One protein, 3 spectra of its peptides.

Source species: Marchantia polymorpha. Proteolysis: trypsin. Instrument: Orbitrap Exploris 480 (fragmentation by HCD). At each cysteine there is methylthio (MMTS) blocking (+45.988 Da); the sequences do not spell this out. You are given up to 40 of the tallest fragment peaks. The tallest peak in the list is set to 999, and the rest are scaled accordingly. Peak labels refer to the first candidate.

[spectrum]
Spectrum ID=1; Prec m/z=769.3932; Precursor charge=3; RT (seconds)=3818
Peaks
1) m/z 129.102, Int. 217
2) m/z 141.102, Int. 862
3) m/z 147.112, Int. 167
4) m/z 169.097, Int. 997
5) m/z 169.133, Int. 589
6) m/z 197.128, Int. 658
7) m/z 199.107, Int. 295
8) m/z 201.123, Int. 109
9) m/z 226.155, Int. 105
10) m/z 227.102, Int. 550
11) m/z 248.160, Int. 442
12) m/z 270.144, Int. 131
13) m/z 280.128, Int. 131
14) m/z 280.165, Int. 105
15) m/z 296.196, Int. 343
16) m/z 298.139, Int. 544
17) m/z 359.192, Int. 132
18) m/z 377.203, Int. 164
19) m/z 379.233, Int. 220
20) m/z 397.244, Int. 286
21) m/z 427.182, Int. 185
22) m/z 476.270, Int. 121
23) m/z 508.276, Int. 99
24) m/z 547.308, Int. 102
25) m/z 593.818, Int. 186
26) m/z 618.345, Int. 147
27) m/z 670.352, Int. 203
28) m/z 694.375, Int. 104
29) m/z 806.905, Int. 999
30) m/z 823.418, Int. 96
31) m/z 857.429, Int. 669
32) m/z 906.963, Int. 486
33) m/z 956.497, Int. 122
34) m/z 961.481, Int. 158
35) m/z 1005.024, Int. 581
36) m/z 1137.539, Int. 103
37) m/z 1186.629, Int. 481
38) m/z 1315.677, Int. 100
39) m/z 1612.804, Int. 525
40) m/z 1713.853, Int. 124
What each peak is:
| m/z | ion |
|---|---|
| 129.102 | y1-H2O |
| 141.102 | a2 |
| 147.112 | y1 |
| 169.097 | b2 |
| 169.133 | int(PV-CO) |
| 197.128 | int(PV) |
| 199.107 | int(TP) |
| 201.123 | int(VT) |
| 226.155 | int(PK) |
| 227.102 | int(PE) |
| 248.160 | y2 |
| 270.144 | a3 |
| 280.128 | b3-H2O |
| 296.196 | int(PVV) |
| 298.139 | b3 |
| 359.192 | y3-H2O |
| 377.203 | y3 |
| 397.244 | int(PVVT) |
| 427.182 | int(PAEE) |
| 476.270 | y4 |
| 547.308 | y5 |
| 593.818 | y11++ |
| 618.345 | y6 |
| 670.352 | y19+++ |
| 694.375 | b7 |
| 806.905 | y15++ |
| 857.429 | y16++ |
| 906.963 | y17++ |
| 956.497 | y18++ |
| 961.481 | y9 |
| 1005.024 | y19++ |
| 1186.629 | y11 |
| 1315.677 | y12 |
| 1612.804 | y15 |
| 1713.853 | y16 |
Sequence: APEPVVTPAEEPKDEVAAVETK
Probability: 99%

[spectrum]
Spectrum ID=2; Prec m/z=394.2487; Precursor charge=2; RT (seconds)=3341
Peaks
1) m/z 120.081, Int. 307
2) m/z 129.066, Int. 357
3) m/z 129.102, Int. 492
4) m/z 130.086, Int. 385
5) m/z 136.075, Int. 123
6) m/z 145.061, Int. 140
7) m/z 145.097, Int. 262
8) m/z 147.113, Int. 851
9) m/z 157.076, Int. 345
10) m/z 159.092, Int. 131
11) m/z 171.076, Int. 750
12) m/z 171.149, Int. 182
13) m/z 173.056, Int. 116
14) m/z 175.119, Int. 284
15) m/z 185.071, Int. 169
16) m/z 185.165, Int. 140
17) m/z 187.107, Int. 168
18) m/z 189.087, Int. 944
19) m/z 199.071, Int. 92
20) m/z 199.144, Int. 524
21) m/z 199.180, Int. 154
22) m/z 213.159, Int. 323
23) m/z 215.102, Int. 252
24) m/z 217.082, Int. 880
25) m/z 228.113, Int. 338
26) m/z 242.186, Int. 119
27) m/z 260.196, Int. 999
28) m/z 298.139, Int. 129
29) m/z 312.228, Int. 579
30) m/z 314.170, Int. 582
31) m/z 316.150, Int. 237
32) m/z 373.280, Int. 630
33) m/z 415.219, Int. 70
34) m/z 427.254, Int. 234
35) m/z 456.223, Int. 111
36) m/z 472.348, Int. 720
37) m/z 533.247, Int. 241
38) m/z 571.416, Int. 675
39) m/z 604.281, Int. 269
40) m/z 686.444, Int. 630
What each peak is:
| m/z | ion |
|---|---|
| 129.102 | y1-H2O |
| 130.086 | y1-NH3 |
| 147.113 | y1 |
| 171.149 | int(VV-CO) |
| 185.165 | int(VL-CO) |
| 187.107 | int(DV-CO) |
| 189.087 | a2 |
| 199.071 | b2-H2O |
| 199.144 | int(VV) |
| 213.159 | int(VL) |
| 215.102 | int(DV) |
| 217.082 | b2 |
| 242.186 | y2-H2O |
| 260.196 | y2 |
| 298.139 | b3-H2O |
| 312.228 | int(VVL) |
| 314.170 | int(DVV) |
| 316.150 | b3 |
| 373.280 | y3 |
| 415.219 | b4 |
| 427.254 | int(DVVL) |
| 472.348 | y4 |
| 571.416 | y5 |
| 686.444 | y6 |
Sequence: TDVVLLK
Probability: 99%

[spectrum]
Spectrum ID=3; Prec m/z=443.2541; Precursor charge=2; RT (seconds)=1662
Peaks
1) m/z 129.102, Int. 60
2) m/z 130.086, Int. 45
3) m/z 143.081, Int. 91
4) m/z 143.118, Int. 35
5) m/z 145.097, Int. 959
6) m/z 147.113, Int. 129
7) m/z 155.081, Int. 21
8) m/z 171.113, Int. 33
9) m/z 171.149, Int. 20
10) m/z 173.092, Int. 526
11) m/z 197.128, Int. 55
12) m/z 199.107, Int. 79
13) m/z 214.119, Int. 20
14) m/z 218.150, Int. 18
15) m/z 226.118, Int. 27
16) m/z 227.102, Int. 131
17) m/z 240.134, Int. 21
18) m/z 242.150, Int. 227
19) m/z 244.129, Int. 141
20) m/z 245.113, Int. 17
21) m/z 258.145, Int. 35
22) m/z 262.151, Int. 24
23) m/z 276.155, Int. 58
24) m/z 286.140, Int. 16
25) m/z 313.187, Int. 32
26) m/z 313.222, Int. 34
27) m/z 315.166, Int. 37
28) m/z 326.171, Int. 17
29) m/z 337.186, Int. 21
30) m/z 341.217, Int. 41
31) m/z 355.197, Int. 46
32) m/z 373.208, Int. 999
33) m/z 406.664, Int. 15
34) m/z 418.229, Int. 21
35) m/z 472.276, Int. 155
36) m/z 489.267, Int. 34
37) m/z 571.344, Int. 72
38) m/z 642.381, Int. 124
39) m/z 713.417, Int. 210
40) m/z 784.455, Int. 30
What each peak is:
| m/z | ion |
|---|---|
| 129.102 | y1-H2O |
| 130.086 | y1-NH3 |
| 143.081 | int(AA) |
| 143.118 | int(AV-CO) |
| 145.097 | a2 |
| 147.113 | y1 |
| 155.081 | b2-H2O |
| 171.113 | int(AV) |
| 173.092 | b2 |
| 197.128 | int(VP) |
| 199.107 | int(PE-CO) |
| 214.119 | int(AAA) |
| 226.118 | b3-H2O |
| 227.102 | int(PE) |
| 242.150 | int(AAV) |
| 244.129 | b3 |
| 258.145 | y2-H2O |
| 276.155 | y2 |
| 313.187 | int(AAAV) |
| 315.166 | b4 |
| 326.171 | int(VPE) |
| 341.217 | int(AAVV) |
| 355.197 | y3-H2O |
| 373.208 | y3 |
| 472.276 | y4 |
| 571.344 | y5 |
| 642.381 | y6 |
| 713.417 | y7 |
| 784.455 | y8 |
Sequence: TAAAVVPEK
Probability: 99%

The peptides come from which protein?
CRAL-TRIO domain-containing protein (AXG93_725s1210, A0A176WGG7).

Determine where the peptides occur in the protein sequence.
APEPVVTPAEEPKDEVAAVETK (157-178), TAAAVVPEK (289-297), TDVVLLK (406-412).

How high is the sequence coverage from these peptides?
5% of the protein: 38 of 742 residues.